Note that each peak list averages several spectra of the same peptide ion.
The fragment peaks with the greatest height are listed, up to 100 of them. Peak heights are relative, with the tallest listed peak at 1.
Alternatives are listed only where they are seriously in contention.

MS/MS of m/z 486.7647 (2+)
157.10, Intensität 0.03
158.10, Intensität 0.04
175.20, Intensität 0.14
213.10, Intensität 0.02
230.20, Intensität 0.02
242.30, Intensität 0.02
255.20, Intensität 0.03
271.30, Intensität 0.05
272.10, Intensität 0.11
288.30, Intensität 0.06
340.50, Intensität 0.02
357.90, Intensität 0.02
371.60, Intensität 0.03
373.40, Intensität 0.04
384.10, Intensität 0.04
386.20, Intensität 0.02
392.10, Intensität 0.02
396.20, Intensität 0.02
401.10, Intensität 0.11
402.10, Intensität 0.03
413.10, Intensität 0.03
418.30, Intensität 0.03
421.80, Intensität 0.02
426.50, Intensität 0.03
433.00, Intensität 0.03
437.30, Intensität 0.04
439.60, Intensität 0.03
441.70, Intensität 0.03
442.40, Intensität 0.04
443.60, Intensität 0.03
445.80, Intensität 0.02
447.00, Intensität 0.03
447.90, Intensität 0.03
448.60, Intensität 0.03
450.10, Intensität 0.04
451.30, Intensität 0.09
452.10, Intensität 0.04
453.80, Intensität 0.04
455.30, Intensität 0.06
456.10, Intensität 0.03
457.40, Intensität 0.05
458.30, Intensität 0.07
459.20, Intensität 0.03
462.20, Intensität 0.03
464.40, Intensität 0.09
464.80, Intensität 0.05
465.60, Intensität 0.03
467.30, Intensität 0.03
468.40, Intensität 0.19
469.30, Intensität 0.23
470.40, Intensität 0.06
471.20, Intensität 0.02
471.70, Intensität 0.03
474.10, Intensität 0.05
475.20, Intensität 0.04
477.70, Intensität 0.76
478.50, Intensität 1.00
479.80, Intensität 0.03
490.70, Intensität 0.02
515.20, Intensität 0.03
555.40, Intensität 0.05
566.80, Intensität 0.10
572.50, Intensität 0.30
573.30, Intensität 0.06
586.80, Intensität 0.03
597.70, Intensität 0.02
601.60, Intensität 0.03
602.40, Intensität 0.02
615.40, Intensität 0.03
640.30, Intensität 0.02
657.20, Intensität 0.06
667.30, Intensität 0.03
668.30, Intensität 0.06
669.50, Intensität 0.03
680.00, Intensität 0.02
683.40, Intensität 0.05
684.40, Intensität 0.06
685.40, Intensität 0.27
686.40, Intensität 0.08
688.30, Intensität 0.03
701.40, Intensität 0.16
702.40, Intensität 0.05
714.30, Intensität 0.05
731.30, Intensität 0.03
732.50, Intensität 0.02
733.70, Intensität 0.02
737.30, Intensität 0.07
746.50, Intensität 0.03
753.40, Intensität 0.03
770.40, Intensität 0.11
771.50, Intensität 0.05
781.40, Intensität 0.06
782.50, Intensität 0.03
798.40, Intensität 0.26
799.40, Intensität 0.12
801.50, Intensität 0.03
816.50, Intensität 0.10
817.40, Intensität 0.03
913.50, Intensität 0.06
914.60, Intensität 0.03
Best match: RDENGLLR (very strong)
Theoretical neutral mass: 971.5148 Da
Taxon: Schizosaccharomyces pombe
Residues the ladder does not order: G5-L6
Annotated peaks: 175.20 -> y1, 288.30 -> y2, 458.30 -> y4, 572.50 -> y5, 701.40 -> y6, 816.50 -> y7, 272.10 -> b2, 401.10 -> b3, 515.20 -> b4, 685.40 -> b6, 798.40 -> b7, 683.40 -> y6-H2O, 255.20 -> b2-NH3, 668.30 -> b6-NH3, 781.40 -> b7-NH3, 770.40 -> a7, 477.70 -> parent-H2O²⁺, 402.10 -> b3 isotope, 686.40 -> b6 isotope, 702.40 -> y6 isotope, 782.50 -> b7-NH3 isotope, 799.40 -> b7 isotope, 817.40 -> y7 isotope

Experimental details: The sample originates from Schizosaccharomyces pombe. Frag. method: CID. MS2 resolution: low (0.5 m/z tolerance).